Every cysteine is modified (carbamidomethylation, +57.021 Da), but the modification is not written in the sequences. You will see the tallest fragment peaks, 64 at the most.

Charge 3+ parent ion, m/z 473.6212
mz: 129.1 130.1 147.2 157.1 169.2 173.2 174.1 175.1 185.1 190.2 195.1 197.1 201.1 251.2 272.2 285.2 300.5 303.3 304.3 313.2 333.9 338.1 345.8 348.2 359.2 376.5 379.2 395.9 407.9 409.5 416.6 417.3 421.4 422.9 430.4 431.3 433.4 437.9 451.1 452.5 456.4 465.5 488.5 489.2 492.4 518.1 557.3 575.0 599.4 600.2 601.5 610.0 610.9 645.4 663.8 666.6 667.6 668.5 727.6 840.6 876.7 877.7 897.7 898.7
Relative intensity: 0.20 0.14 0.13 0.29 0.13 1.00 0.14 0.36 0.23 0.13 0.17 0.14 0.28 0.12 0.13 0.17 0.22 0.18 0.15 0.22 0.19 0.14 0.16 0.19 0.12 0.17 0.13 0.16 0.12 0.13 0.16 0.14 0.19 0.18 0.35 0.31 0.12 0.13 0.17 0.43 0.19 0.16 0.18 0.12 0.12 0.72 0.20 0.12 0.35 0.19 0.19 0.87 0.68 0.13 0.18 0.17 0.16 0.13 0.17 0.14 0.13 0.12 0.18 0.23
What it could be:
1. SIALHGIKPVIDR | almost certain
Modified residues: none
Theoretical neutral mass: 1417.8405 Da
Mass error: +0.9 ppm
Matched intensity: 32%
Bond coverage: 7 of 12
Observed mass: 1417.842 Da
Fragment assignments:
y1-H2O 157.1
a2 173.2
y1 175.1
b2 201.1
b3 or y2-H2O 272.2
y9(2+) 518.1
y5 599.4
y11(2+) 610.0
y12(2+) 666.6
y6 727.6
y7 840.6

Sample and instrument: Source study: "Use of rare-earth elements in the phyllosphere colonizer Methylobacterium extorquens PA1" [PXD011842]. The sample analysed here came from Methylorubrum extorquens PA1. Sample conditions: strain: PA1; material: bacterial cells. Digestion of the proteins employed trypsin. Data were collected with HCD fragmentation on Orbitrap Fusion. Fragments were measured at unit resolution, so match them within 0.5 m/z.